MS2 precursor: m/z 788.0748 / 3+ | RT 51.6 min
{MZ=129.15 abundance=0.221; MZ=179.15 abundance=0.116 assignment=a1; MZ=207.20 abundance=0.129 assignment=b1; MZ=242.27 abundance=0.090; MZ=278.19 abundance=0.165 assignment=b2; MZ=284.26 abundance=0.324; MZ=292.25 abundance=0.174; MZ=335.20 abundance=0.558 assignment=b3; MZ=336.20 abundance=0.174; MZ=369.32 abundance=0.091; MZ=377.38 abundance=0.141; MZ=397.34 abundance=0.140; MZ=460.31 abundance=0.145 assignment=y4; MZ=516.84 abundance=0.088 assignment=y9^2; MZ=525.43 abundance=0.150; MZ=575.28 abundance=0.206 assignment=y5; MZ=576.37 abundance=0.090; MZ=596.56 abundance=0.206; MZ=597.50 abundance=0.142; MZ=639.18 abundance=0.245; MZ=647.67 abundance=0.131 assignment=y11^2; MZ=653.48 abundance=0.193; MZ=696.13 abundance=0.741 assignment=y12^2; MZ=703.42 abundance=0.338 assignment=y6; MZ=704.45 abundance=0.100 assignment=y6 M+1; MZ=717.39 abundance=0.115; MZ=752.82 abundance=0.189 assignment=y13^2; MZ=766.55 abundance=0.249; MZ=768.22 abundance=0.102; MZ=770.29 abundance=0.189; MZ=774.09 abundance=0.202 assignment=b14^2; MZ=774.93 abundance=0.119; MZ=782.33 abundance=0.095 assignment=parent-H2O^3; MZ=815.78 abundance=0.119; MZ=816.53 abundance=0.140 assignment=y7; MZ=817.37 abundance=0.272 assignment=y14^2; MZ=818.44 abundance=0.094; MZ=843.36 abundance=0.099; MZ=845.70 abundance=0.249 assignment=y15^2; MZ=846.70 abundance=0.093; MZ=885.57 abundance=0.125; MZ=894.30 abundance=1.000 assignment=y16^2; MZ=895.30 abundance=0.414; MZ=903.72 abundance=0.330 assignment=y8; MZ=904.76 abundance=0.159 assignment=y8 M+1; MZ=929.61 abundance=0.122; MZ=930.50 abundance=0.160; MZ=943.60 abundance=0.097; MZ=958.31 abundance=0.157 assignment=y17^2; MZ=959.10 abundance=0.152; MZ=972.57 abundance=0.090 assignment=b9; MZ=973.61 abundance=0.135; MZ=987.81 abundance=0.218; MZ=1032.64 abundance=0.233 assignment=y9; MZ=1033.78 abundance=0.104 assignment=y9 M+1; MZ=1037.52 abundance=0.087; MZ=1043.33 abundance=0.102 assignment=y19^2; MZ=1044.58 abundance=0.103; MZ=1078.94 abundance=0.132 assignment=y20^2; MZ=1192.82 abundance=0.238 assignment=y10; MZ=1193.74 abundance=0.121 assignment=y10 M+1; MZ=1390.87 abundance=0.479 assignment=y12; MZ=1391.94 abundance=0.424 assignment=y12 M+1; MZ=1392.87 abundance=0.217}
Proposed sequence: [+43.0058]-YAGLKPGELPTC[+57.0215]ESLKDTIAR
Confidence: 90%
Mods: carbamylation on the N-terminus and carbamidomethylation on C12; Calculated mass: 2361.1998 Da; Precursor error: +1.2 ppm; Intensity explained: 58%; Cleavages seen: 17 of 20; Protein: Phosphoglycerate mutase 2 (PGAM2, P15259); Position in protein: 142-162; Order taken from the database: T18-R21

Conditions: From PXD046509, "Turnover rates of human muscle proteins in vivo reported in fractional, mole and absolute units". The sample originates from Homo sapiens. The sample: material: vastus lateralis muscle; clinical group: healthy, physically active; treatment: daily deuterium oxide (D2O) intake; time: day 8 of D2O intake. Proteins were subjected to digestion with trypsin. Run on Q Exactive HF, fragmented with HCD. Fragment tolerance: 0.5 m/z.